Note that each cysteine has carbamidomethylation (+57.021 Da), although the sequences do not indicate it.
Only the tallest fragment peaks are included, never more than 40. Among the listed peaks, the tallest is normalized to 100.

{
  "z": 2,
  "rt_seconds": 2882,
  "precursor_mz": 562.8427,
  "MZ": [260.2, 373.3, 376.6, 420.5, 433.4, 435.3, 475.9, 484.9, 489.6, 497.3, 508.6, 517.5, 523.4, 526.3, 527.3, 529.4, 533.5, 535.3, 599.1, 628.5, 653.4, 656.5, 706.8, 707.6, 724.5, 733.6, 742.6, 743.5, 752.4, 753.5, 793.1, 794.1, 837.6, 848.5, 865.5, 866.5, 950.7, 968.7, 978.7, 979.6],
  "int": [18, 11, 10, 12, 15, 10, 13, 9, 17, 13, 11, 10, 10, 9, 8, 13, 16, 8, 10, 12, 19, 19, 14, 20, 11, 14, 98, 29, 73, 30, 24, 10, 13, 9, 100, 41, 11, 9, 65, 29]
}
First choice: RPNEVGVLLK - near certain
Modified residues: none | Monoisotopic mass: 1123.6713 Da | Error: -0.4 ppm | Intensity explained: 54% | Backbone bonds with an ion: 7 of 9 | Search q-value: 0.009 | Observed mass: 1123.671 Da | Order not shown by the fragments: P2-E4
Fragment matches:
mz,ion
260.2,y2
373.3,y3
484.9,y9(2+)
497.3,b4
529.4,y5
628.5,y6
653.4,b6
752.4,b7
753.5,b7+i
837.6,a8
848.5,b8-17
865.5,b8
866.5,b8+i
950.7,y9-18 or a9
968.7,y9
978.7,b9
979.6,b9+i

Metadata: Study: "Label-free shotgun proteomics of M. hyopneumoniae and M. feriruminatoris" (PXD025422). Species listed for the study: Mesomycoplasma hyopneumoniae 232 and Mycoplasma feriruminatoris. The sample: strain: 232; material: cells; medium: Hayflick medium without glucose with 0.5% sodium pyruvate; time: 48 h growth. The protease here was trypsin. Run on LTQ Orbitrap Velos, fragmented with CID. MS2 resolution: low (0.5 m/z tolerance).